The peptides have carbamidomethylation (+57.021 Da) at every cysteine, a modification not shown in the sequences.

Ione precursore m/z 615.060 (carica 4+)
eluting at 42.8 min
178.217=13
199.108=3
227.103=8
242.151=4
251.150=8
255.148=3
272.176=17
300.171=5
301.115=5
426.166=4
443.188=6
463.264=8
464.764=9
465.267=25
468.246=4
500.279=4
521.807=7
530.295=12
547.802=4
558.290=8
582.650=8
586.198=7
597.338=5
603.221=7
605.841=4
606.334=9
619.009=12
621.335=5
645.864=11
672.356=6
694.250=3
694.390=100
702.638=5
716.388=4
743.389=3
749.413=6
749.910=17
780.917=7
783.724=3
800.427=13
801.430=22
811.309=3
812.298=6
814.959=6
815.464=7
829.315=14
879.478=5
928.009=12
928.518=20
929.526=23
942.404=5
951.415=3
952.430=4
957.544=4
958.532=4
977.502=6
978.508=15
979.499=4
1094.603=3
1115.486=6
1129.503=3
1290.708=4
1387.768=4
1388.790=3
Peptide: AAGNECPELQPPVHGKIEPSQAK, confident
Modifications: only the fixed ones
Intensity explained: 56%
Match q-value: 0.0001
Precursor neutral mass: 2456.211 Da
Peak assignments:
ion	m/z
int(PE-CO)	199.108
int(PE)	227.103
int(LQ)	242.151
int(GNE)	301.115
b5-NH3	426.166
b5	443.188
y13(3+)	463.264
int(PELQ)	468.246
y5	530.295
y10(2+)	547.802
b6-NH3	586.198
y11(2+)	597.338
b6	603.221
y17(3+)	619.009
y12(2+)	645.864
y18(3+)	672.356
y13(2+)	694.390
y14-H2O(2+)	749.413
y14-NH3(2+)	749.910
b8-H2O	811.309
b8-NH3	812.298
y15(2+)	814.959
y15(2+) isotope	815.464
b8	829.315
y16(2+)	879.478
y17(2+)	928.009
y17(2+) isotope	928.518
b9	942.404
y9	957.544
y10	1094.603
y12	1290.708
y13	1387.768

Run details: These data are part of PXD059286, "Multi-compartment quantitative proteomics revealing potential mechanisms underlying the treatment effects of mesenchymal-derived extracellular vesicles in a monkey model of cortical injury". This one is from Macaca mulatta. Experimental condition: material: depleted plasma; health: cortical injury of primary motor cortex; time: 14 days after injury (before second infusion). The enzyme used for digestion was trypsin. MS2 spectra: HCD, acquired on Orbitrap Fusion Lumos.